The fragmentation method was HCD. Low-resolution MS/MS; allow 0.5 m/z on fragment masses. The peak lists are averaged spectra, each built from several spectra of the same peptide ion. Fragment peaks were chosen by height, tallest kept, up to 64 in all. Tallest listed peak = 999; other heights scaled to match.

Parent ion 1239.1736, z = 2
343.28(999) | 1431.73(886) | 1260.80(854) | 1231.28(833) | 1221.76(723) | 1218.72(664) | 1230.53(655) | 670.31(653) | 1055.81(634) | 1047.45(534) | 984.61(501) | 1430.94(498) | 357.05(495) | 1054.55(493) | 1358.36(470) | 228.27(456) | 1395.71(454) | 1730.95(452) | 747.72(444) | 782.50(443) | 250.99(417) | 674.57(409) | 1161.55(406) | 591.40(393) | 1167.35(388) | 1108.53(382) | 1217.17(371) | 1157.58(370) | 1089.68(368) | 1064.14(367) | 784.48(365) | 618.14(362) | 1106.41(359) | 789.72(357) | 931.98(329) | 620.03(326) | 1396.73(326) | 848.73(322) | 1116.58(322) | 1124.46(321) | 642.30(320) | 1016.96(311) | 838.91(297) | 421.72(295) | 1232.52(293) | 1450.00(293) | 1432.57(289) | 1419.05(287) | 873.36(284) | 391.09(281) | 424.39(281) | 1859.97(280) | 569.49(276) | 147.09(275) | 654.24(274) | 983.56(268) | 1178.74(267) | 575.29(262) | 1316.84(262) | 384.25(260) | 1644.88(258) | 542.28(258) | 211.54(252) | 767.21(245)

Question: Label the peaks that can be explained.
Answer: 147.09 (y1); 343.28 (y3); 542.28 (y5); 670.31 (y6); 983.56 (y9); 1054.55 (y10); 1316.84 (y12); 1430.94 (y13); 1730.95 (y16); 228.27 (b2); 357.05 (b3); 1047.45 (b9); 1161.55 (b10); 1260.80 (b11); 838.91 (b15-H2O^2+); 591.40 (a5); 1116.58 (b20^2+ or y20-H2O^2+); 1230.53 (precursor-H2O^2+)

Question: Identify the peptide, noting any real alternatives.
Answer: VKEVYQSNVNVYASLLQAQPVK
Probability correct: 0.99